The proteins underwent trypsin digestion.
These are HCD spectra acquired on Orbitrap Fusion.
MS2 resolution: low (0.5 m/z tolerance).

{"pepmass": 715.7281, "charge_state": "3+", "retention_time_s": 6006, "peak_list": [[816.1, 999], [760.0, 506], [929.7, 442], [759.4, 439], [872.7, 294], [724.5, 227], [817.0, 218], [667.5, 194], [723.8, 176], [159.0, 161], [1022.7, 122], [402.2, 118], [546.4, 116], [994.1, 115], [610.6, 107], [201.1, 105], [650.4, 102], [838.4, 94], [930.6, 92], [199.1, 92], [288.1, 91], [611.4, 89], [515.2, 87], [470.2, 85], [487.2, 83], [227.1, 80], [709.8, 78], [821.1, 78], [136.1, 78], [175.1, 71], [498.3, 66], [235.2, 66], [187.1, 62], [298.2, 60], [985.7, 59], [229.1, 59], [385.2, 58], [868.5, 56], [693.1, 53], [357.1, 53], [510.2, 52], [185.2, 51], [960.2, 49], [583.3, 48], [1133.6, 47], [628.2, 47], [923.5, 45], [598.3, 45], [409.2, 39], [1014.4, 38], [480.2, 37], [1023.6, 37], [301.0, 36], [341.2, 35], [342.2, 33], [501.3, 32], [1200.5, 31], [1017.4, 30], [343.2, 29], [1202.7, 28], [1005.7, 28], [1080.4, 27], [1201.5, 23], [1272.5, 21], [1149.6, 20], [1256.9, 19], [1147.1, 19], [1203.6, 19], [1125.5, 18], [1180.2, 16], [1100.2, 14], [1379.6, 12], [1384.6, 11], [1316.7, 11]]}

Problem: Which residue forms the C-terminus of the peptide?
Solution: Arginine, written R.

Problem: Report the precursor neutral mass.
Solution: That works out to 2144.162 Da: (m/z − 1.00728) × 3.

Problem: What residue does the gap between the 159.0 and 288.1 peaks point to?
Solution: A gap of 129.1 fits glutamate (E), residue mass 129.0.

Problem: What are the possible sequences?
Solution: TGENLLALLEGRLDNVVYR 99%

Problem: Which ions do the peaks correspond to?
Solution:
136.1  immonium Y
159.0  b2
175.1  y1
288.1  b3
385.2  b4-NH3
402.2  b4
487.2  a5
498.3  b5-NH3
515.2  b5
546.4  y9^2+
610.6  y10^2+
628.2  b6
650.4  y5
667.5  y11^2+
723.8  y12^2+
759.4  y13^2+
816.1  y14^2+
872.7  y15^2+
929.7  y16^2+
994.1  y17^2+
1017.4  y8-NH3
1022.7  y18^2+
1202.7  y10-H2O
1203.6  y10-H2O isotope

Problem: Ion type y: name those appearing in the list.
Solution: y1, y5, y9, y10, y11, y12, y13, y14, y15, y16, y17 and y18.

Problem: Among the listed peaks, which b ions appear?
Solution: b2, b3, b4, b5 and b6.

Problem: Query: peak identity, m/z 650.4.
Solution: The signal at m/z 650.4 is annotated y5: the last 5 residues (NVVYR), charge 1+.